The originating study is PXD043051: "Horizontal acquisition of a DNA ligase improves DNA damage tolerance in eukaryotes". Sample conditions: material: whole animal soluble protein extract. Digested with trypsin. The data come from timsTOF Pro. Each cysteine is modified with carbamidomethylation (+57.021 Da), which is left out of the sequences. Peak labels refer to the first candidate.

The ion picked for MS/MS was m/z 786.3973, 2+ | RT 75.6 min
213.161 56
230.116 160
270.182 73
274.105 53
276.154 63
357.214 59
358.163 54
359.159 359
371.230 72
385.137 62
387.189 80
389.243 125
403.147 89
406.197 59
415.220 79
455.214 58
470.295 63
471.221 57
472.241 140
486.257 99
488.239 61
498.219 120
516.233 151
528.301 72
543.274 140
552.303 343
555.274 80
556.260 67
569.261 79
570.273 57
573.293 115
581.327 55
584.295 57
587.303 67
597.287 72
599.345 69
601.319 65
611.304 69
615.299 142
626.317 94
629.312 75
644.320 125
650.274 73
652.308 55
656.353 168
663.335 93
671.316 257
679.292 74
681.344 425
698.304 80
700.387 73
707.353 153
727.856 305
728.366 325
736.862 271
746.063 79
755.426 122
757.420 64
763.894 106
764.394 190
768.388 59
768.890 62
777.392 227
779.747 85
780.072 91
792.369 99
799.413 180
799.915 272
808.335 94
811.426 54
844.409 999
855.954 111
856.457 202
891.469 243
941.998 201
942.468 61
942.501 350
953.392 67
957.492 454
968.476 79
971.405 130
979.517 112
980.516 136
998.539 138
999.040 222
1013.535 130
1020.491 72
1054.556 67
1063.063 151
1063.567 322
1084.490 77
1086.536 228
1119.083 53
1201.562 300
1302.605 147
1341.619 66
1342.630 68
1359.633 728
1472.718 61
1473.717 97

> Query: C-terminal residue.
Lysine [K].

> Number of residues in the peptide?
It has 13 residues.

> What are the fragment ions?
276.154 is y2 +EK, 389.243 is y3 +L, 552.303 is y4 +Y, 681.344 is y5 +E, 844.409 is y6 +Y, 957.492 is y7 +L, 1086.536 is y8 +E, 1201.562 is y9 +D, 1302.605 is y10 +T, 1359.633 is y11 +G, 1472.718 is y12 +L, 736.862 is y12²⁺, 213.161 is b2 +VL, 270.182 is b3 +G, 371.230 is b4 +T, 486.257 is b5 +D, 615.299 is b6 +E, 1020.491 is b9 +LYE, 663.335 is y5-H2O, 1341.619 is y11-H2O, 671.316 is y11-H2O²⁺, 727.856 is y12-H2O²⁺, 597.287 is b6-H2O, 587.303 is a6, 777.392 is p-H2O²⁺, 274.105 is int(GTD), 358.163 is int(DEL), 387.189 is int(LGTD), 403.147 is int(GTDE), 406.197 is int(ELY), 569.261 is int(LYEY), 1342.630 is y11-H2O isotope, 1473.717 is y12 isotope

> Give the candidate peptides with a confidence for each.
VLGTDELYEYLEK (very strong, 99%)

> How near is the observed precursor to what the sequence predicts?
theoretical_mz=786.3956; error=+2.2 ppm.

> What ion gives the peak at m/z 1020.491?
m/z 1020.491, ion b9, the first 9 residues (VLGTDELYE), charge 1+.

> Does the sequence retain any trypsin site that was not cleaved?
No.

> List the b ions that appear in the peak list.
b2, b3, b4, b5, b6 and b9.